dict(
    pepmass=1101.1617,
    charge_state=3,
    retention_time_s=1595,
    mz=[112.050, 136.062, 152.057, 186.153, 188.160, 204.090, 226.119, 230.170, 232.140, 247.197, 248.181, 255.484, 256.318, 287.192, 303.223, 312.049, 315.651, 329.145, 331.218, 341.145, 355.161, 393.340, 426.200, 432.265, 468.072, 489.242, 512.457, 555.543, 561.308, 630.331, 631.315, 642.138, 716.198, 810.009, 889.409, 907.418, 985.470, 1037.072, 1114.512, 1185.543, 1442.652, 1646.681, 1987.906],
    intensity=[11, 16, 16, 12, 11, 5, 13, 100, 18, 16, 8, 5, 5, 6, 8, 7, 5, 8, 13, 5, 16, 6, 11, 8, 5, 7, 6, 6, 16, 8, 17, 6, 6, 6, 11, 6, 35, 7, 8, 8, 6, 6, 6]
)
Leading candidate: [+229.1629]-TTESGSDS[+79.9663]ESK[+229.1629]PDQEAEPQEAAGAQ[+0.9840]GR
Estimated probability: 90%
Mods: a TMT 6/10/11-plex tag on the N-terminus, phosphorylation on S8, a TMT 6/10/11-plex tag on K11 and deamidation on Q25
Chemical formula: C124[13C]8H212N35[15N]2O59P
Intensity explained: 63%
Protein: Band 4.1-like protein 3 (EPB41L3, Q9Y2J2)
Position in protein: 2-28
Precursor neutral mass: 3300.463 Da
Order not shown by the fragments: S4-D7, S8-D13, P18-E20, G23-Q25, G26-R27
Peak identities: 230.170: cleaved tag, 232.140: y(2), 303.223: a(1), 329.145: internal QEA, 331.218: b(1), 341.145: internal PDQ, 355.161: internal EPQ, 426.200: internal AEPQ, 432.265: b(2), 489.242: y(5), 561.308: b(3), 630.331: b(4)-18, 631.315: y(7), 889.409: b(7)-18, 907.418: b(7), 985.470: y(10), 1114.512: y(11), 1185.543: y(12), 1442.652: y(14), 1987.906: b(14)

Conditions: Organism(s): Homo sapiens. The sample: strain: SGBS; material: preadipocyte cells; extract: TiO2-enriched phosphopeptides; multiplexed conditions: control and GPR146 knockdown, 3 replicates each. Digestion of the proteins employed trypsin. Fragmentation was carried out by HCD, with Orbitrap Fusion Lumos as the instrument.